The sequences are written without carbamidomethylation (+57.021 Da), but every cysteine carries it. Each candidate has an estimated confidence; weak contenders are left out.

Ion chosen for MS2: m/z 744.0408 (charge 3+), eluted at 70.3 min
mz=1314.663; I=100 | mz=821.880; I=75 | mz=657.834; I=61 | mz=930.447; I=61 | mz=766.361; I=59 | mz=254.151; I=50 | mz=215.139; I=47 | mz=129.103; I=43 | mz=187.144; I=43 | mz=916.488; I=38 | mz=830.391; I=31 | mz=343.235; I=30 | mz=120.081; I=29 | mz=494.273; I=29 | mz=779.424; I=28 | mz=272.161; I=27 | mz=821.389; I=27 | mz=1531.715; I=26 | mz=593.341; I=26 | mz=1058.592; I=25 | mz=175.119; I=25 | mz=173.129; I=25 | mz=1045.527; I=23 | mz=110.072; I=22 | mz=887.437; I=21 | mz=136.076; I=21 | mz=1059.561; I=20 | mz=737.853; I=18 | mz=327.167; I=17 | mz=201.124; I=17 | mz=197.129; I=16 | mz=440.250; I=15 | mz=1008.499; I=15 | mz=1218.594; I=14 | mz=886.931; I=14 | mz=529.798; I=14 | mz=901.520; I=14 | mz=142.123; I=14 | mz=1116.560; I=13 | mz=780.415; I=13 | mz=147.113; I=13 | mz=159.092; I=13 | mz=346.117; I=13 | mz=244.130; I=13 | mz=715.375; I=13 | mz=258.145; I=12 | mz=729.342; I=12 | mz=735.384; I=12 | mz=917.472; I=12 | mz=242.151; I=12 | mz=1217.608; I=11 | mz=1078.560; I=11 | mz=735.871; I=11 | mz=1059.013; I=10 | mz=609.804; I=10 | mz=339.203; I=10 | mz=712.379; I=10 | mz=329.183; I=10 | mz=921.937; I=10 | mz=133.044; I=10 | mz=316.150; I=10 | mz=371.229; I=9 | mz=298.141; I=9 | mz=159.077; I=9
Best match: ITGVSIQGCPTAEHWVTAFR
P(correct): 99%
PTMs: only the fixed ones
Theoretical neutral mass: 2229.1001 Da
Mass error: +0.2 ppm
Matched intensity: 79%
Bond coverage: 17 of 19
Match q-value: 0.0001
Source protein: C-type mannose receptor 2 isoform X1 (LOC100537272, A0AC58IBQ2)
Residues: 896-915
Organism: Danio rerio
Order taken from the database: T17-F19
Peak assignments:
imm H	110.072
imm F	120.081
imm C(cam)	133.044
int. TG	159.077
imm W	159.092
int. SI-CO	173.129
y1	175.119
a2	187.144
b2-H2O	197.129
int. SI	201.124
b2	215.139
int. IQ	242.151
int. GVS	244.130
b3-H2O	254.151
int. TGV	258.145
b3	272.161
int. SIQ	329.183
a4	343.235
int. QGC	346.117
b4	371.229
b5-H2O	440.250
y4	494.273
y5	593.341
y11++	657.834
y12-NH3++	729.342
y12++	737.853
y13++	766.361
y6	779.424
y14-H2O++	821.389
y14-NH3++	821.880
y14++	830.391
y15++	886.931
y15++ M+1	887.437
y7	916.488
y16-NH3++	921.937
y16++	930.447
y18++	1008.499
y8	1045.527
y19++	1059.013
y9	1116.560
y10	1217.608
y11	1314.663
y13	1531.715

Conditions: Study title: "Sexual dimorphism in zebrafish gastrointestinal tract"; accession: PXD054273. Material from Danio rerio was analysed. Sample details: material: gastrointestinal tract. Proteins were proteolysed with trypsin. Mass spectrometer Q Exactive HF, fragmentation HCD.